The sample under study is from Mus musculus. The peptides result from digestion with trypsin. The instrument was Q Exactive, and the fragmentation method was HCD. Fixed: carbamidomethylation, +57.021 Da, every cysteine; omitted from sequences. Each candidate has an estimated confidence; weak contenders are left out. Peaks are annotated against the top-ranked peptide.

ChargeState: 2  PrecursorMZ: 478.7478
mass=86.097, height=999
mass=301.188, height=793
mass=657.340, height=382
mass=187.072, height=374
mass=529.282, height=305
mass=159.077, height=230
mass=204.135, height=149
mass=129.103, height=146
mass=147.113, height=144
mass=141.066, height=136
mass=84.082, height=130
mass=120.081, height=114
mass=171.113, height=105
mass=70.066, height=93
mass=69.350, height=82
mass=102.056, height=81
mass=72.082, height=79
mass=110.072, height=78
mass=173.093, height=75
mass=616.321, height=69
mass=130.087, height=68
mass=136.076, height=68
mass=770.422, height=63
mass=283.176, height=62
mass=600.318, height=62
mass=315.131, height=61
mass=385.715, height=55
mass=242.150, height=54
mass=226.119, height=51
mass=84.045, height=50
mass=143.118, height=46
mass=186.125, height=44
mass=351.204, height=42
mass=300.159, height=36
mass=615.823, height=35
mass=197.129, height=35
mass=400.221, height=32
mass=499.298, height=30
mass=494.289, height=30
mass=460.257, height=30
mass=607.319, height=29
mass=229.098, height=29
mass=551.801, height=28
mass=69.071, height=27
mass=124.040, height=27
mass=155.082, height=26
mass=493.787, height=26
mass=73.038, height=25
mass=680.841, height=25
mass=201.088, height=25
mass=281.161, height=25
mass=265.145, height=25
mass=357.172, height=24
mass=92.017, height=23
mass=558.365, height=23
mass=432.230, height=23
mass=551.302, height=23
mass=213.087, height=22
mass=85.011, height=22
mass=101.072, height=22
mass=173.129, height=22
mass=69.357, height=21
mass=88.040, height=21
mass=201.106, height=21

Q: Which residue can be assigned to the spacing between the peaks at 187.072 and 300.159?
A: The two peaks differ by 113.087; this matches leucine or isoleucine (L/I), residue mass 113.084.

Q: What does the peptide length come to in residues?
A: The peptide is 10 residues long.

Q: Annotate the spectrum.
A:
- Imm-P, 70.066
- Imm-K-NH3, 84.082
- Imm-L/I, 86.097
- y1-H2O, 129.103
- y1-NH3, 130.087
- int IG-CO, 143.118
- y1, 147.113
- int PG, 155.082
- a2, 159.077
- int IG, 171.113
- y2-H2O, 186.125
- b2, 187.072
- y2, 204.135
- int GAP, 226.119
- int IGA, 242.150
- y5(2+), 265.145
- y3-H2O, 283.176
- b3, 300.159
- y3, 301.188
- y8(2+), 385.715
- y4, 432.230
- y5, 529.282
- y6, 600.318
- y7, 657.340
- y8, 770.422

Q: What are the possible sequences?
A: GQ[+0.9840]IGAPMPGK (almost certain)